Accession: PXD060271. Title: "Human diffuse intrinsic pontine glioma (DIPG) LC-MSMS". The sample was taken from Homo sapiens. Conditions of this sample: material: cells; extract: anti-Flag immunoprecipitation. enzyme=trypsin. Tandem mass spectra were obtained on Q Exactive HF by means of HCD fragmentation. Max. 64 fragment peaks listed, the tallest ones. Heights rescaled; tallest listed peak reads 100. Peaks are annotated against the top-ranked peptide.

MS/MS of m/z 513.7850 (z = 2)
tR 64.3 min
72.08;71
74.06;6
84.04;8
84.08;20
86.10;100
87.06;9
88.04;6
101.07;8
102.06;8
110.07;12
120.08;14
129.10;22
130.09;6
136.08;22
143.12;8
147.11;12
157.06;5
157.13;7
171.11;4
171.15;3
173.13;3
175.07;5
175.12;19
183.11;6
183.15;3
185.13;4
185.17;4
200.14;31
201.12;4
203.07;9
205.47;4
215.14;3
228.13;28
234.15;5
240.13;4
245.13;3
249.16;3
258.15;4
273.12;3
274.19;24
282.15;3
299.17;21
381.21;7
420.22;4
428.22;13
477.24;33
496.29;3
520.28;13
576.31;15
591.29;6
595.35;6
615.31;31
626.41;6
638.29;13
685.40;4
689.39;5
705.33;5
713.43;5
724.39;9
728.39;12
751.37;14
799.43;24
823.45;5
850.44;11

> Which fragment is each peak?
72.08 imm. V, 84.04 imm. E-H2O, 86.10 imm. L/I, 87.06 a1, 88.04 imm. D, 102.06 imm. E, 157.13 internal LA-CO, 175.12 y1, 185.13 internal LA, 200.14 a2, 228.13 b2, 274.19 y2, 282.15 b3-NH3, 299.17 b3, 615.31 y5, 728.39 y6, 799.43 y7

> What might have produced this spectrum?
NLALPEDVR
Match probability: 0.99
Other possibilities: none

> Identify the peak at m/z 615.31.
The peak at m/z 615.31 comes from y5, that is, the last 5 residues (PEDVR), charge 1+.

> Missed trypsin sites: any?
The peptide contains none.

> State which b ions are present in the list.
b2 and b3.